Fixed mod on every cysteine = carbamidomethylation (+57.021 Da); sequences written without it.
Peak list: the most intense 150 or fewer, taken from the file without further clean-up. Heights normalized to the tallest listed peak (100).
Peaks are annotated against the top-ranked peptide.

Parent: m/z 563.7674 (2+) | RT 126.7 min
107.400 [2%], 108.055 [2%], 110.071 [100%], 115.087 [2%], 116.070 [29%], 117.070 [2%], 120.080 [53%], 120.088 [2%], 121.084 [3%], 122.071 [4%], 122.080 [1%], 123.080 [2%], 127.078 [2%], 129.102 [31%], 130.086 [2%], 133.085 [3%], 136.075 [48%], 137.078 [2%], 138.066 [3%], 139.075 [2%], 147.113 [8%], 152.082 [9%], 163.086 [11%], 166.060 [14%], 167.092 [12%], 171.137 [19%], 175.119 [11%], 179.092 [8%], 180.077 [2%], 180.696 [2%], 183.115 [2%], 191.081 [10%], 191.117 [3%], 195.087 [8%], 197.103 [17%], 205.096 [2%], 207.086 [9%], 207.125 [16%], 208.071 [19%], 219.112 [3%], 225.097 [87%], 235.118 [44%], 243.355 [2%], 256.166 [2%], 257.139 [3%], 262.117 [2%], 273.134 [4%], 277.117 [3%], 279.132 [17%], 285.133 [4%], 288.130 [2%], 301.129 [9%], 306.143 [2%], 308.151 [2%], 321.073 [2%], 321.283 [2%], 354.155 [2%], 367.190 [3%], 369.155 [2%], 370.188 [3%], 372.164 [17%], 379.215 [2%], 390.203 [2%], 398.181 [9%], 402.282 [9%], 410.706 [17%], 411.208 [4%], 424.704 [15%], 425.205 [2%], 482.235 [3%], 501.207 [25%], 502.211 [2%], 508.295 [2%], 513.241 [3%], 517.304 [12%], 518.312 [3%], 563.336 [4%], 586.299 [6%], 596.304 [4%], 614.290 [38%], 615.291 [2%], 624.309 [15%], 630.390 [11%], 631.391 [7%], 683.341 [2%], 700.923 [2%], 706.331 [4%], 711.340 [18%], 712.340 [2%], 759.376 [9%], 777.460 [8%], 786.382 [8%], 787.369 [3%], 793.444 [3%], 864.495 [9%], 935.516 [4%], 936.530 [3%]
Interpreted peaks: 110.071 H immonium | 116.070 y1 | 120.080 F immonium | 121.084 F immonium M+1 | 136.075 Y immonium | 137.078 Y immonium M+1 | 197.103 a2 | 207.086 b2-H2O | 207.125 internal-PH-CO | 225.097 b2 | 235.118 internal-PH | 257.139 internal-HF-CO | 273.134 internal-HY-CO | 277.117 internal-FE | 279.132 y2 | 285.133 internal-HF | 301.129 internal-HY | 354.155 b3-H2O | 372.164 b3 | 390.203 internal-FEL | 398.181 y3-H2O | 424.704 b7++ | 425.205 b7++ M+1 | 501.207 b4 | 502.211 b4 M+1 | 513.241 y4 | 586.299 a5 | 614.290 b5 | 615.291 b5 M+1 | 711.340 b6 | 712.340 b6 M+1
Interpretation: SHFELPHYP (confidence 99%)
Mods: none
Calculated mass: 1125.5243 Da
Backbone bonds with an ion: 7 of 8
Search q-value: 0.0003
Species: Homo sapiens
Precursor neutral mass: 1125.520 Da
Specificity: one end was not made by the enzyme
Order not fixed by the main ion series: S1-H2

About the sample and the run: The study covers Mycobacterium tuberculosis and Homo sapiens. Sample conditions: extract: FASP tryptic digest. Digestion enzyme: trypsin. Instrument and fragmentation method: Q Exactive, HCD.